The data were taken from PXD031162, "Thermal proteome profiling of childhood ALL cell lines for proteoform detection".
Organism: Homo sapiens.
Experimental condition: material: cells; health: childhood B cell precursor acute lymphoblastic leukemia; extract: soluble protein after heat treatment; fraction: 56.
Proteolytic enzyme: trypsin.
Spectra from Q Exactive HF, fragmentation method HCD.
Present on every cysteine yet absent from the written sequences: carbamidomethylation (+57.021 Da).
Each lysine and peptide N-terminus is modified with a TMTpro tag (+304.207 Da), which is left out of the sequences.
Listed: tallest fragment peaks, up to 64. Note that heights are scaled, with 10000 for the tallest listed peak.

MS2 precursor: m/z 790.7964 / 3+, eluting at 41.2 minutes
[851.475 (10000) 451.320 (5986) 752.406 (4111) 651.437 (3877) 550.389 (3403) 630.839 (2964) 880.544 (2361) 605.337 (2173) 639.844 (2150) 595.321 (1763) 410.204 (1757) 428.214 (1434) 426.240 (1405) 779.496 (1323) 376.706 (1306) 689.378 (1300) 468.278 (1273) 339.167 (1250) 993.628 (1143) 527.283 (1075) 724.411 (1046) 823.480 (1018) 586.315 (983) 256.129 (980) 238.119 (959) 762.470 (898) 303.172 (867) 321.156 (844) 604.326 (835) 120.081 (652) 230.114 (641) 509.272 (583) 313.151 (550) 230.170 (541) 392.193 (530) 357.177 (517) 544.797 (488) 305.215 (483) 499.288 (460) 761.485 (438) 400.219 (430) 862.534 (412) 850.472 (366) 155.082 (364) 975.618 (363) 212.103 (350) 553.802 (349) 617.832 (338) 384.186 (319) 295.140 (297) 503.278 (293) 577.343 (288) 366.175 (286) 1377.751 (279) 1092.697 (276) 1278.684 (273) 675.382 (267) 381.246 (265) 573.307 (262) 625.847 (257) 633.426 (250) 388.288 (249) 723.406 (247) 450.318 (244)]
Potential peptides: {"YHFVPGTTAVLTQTVK": 0.99}
Molecular formula: C98[13C]14H178N22[15N]4O29
Theoretical neutral mass: 2369.3604 Da
Error: +2.9 ppm
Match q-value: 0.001
Protein: Proteasome subunit beta type-10 (PSMB10, P40306)
Organism: Homo sapiens
Neutral mass: 2369.367 Da
Peaks accounted for: b4 851.475, y1 451.320, b3 752.406, y3 651.437, y2 550.389, b9-H2O²⁺ 630.839, y5 880.544, b2 605.337, b9²⁺ 639.844, b8-H2O²⁺ 595.321, int PGTTA 428.214, b4²⁺ 426.240, y4 779.496, b3²⁺ 376.706, b10²⁺ 689.378, b1 468.278, y6 993.628, int PGTTAV 527.283, a3 724.411, a4 823.480, int PGT 256.129, int PGT-H2O 238.119, y4-NH3 762.470, b2²⁺ 303.172, b8²⁺ 604.326, imm. F 120.081, int TQ 230.114, int PGTT 357.177, b7-H2O²⁺ 544.797, tag ion 305.215, y4-H2O 761.485, y5-H2O 862.534, int PG 155.082, y6-H2O 975.618, int TQ-H2O 212.103, b7²⁺ 553.802, b6²⁺ 503.278, a2 577.343, b10 1377.751, y7 1092.697, b9 1278.684, y4-H2O²⁺ 381.246, y3-H2O 633.426